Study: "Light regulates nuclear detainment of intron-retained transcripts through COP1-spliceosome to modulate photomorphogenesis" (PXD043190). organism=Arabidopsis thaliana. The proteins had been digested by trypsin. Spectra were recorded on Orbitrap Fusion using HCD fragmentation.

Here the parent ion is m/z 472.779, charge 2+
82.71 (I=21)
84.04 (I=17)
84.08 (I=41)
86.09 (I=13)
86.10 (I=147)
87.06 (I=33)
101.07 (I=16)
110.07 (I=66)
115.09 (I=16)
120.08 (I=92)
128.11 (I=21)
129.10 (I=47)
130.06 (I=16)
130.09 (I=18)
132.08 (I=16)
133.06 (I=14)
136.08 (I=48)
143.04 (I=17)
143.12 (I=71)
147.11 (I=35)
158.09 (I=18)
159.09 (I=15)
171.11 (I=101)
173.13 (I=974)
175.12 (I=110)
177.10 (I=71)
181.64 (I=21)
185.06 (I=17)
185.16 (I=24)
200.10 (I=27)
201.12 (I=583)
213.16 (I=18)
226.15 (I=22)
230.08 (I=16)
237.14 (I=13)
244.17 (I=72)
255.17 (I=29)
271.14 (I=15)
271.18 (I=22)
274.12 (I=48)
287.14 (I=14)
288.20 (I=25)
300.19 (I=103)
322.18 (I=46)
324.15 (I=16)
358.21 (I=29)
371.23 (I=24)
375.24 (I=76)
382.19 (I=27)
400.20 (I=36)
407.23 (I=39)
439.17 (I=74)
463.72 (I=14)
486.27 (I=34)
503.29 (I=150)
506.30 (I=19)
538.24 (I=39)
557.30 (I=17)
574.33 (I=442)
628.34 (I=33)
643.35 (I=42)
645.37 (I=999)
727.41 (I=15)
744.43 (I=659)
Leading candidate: SLVAAQSLR
Posterior probability: 0.99
Elemental formula: C40H73N13O13; Monoisotopic mass: 943.5451 Da
Fragment assignments: y(1) at 175.12, y(2) at 288.20, y(3) at 375.24, y(4) at 503.29, y(5) at 574.33, y(6) at 645.37, y(7) at 744.43, b(2) at 201.12, b(3) at 300.19, b(4) at 371.23, y(1)-NH3 at 158.09, y(2)-NH3 at 271.18, y(3)-NH3 at 358.21, y(4)-NH3 at 486.27, y(5)-NH3 at 557.30, y(6)-NH3 at 628.34, y(7)-NH3 at 727.41, a(2) at 173.13, int(VA-CO) at 143.12, int(VA) at 171.11, int(LV-CO) at 185.16, int(AQ) at 200.10, int(LV) at 213.16, int(AQS) at 287.14, Q-NH3 immonium at 84.04, L/I immonium at 86.10, Q immonium at 101.07